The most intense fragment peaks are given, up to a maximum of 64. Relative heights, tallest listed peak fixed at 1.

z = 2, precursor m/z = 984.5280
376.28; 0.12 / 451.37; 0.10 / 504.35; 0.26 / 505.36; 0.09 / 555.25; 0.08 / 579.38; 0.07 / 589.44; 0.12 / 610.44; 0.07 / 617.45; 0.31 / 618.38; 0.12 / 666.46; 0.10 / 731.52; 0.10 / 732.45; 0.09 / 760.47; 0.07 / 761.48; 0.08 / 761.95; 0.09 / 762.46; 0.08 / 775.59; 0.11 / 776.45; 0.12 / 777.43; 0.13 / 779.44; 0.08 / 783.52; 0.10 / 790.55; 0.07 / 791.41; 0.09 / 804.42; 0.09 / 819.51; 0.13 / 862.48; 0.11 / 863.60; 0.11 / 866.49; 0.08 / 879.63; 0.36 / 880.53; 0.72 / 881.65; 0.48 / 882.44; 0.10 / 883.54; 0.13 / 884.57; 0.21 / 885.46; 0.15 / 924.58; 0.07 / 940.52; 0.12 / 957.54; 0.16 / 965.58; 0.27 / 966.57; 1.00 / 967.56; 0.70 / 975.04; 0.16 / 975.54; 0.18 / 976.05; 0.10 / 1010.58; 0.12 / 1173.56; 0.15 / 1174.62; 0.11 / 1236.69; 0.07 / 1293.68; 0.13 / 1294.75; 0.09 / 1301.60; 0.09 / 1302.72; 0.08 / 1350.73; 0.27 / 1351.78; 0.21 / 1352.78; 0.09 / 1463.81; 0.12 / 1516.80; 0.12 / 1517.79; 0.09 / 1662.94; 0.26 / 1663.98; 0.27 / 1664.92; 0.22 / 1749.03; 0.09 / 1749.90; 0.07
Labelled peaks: 451.37 y1, 579.38 y3, 666.46 y4, 1010.58 y7, 1236.69 y9, 1293.68 y10, 1350.73 y11, 1463.81 y12, 376.28 b1, 504.35 b2, 617.45 b3, 731.52 b5, 957.54 b7, 1173.56 b9, 1301.60 b10, 1516.80 b13, 776.45 y5-H2O, 777.43 y5-NH3, 940.52 b7-NH3, 589.44 a3, 975.04 precursor-H2O^2, 618.38 b3 isotope, 1174.62 b9 isotope, 1294.75 y10 isotope, 1302.72 b10 isotope, 1351.78 y11 isotope, 1517.79 b13 isotope
Hits:
  [+304.2054]-AQIGGPESEQSGAK[+304.2054] isolated at M+1 (0.90)
Modified residues: an iTRAQ 8-plex tag on the N-terminus and an iTRAQ 8-plex tag on K14
Calculated mass: 1966.0581 Da
Intensity explained: 34%
Bonds covered: 10 of 13
Taxon: Rattus norvegicus
Order taken from the database: P6-E7, S8-E9, G12-A13

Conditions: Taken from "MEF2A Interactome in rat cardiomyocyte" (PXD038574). Sample from Rattus norvegicus. enzyme=trypsin. Spectra were recorded on Orbitrap Fusion using CID fragmentation. MS2 resolution: low (0.5 m/z tolerance).